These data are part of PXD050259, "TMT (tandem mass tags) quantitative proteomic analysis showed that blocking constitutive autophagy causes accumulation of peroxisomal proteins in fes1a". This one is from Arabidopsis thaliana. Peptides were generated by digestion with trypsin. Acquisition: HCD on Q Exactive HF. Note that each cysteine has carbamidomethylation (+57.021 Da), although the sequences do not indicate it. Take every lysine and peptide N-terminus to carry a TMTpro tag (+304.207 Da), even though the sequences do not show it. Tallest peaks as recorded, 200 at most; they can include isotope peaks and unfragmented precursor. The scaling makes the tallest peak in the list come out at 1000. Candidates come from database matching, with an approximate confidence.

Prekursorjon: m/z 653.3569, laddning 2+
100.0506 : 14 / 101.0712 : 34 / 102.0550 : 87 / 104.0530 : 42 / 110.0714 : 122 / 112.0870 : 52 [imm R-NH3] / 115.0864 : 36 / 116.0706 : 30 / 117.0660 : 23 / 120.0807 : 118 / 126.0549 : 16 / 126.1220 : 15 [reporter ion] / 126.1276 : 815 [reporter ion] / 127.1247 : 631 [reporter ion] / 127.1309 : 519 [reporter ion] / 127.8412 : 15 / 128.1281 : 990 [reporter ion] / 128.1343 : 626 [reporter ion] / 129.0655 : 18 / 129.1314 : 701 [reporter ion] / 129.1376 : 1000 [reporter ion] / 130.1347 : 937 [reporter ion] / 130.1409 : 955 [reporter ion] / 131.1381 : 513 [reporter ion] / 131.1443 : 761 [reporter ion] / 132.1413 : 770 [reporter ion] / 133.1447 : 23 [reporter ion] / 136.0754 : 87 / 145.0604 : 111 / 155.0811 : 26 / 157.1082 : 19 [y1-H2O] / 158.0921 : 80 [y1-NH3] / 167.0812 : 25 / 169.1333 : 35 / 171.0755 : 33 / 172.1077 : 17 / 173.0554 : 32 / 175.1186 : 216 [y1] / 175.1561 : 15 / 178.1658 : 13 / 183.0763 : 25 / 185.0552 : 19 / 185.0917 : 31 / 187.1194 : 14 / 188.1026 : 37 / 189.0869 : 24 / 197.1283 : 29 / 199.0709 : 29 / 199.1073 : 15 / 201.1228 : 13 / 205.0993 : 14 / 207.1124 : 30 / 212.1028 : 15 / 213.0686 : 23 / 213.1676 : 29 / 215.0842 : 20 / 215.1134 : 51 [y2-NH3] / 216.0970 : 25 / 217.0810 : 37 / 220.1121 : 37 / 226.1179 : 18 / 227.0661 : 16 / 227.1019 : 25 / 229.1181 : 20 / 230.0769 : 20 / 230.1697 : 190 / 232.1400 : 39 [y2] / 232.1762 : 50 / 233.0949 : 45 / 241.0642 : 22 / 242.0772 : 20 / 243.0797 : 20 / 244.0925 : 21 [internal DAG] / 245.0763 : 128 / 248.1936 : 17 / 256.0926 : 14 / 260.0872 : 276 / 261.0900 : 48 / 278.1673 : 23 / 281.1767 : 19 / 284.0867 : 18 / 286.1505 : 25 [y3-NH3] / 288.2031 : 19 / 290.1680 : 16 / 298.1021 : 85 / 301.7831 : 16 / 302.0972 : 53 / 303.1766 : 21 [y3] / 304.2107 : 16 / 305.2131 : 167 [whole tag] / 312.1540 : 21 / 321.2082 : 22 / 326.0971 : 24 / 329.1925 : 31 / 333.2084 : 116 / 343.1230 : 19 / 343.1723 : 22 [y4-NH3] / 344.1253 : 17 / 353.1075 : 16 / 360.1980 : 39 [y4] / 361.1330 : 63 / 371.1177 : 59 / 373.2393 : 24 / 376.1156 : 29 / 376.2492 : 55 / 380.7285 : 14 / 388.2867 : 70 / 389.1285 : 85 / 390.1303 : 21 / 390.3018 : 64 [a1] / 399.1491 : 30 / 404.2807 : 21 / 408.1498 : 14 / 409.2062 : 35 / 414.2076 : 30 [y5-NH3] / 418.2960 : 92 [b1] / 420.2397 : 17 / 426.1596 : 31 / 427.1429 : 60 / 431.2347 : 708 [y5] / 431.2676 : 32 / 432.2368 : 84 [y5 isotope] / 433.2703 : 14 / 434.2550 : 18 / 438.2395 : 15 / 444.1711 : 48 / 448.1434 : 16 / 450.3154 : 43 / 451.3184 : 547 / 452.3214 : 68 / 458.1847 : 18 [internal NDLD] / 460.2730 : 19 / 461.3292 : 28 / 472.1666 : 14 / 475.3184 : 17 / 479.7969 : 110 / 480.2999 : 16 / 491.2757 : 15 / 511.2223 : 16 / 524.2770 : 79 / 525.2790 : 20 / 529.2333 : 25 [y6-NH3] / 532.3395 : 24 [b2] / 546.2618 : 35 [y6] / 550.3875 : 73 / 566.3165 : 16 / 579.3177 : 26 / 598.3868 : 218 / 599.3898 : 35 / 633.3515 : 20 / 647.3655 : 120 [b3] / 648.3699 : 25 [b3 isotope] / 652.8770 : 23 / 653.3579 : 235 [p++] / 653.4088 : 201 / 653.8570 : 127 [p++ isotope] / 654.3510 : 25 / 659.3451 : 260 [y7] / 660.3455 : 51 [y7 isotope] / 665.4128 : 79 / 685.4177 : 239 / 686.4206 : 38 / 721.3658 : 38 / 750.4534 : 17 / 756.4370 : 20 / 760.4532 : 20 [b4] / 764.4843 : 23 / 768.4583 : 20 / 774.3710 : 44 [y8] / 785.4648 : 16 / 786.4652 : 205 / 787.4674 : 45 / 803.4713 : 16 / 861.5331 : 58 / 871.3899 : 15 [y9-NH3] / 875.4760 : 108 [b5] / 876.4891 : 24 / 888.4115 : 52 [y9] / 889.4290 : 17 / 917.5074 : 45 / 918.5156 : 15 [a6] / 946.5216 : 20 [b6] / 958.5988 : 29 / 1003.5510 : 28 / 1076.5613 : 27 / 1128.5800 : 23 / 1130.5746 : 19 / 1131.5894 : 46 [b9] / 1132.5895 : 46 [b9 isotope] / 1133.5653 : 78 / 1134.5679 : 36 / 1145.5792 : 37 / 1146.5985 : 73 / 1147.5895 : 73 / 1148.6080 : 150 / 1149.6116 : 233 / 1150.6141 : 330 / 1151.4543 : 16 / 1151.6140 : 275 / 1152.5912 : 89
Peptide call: INDLDAGAGR
Assignment confidence: confident, 99%
Molecular formula: C48[13C]7H93N15[15N]2O19
Calculated monoisotopic mass: 1304.7009 Da
Precursor mass error: -1.3 ppm
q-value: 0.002
Observed mass: 1304.699 Da
Peptide ends: one end was not made by the enzyme
Stretches of unproven order: none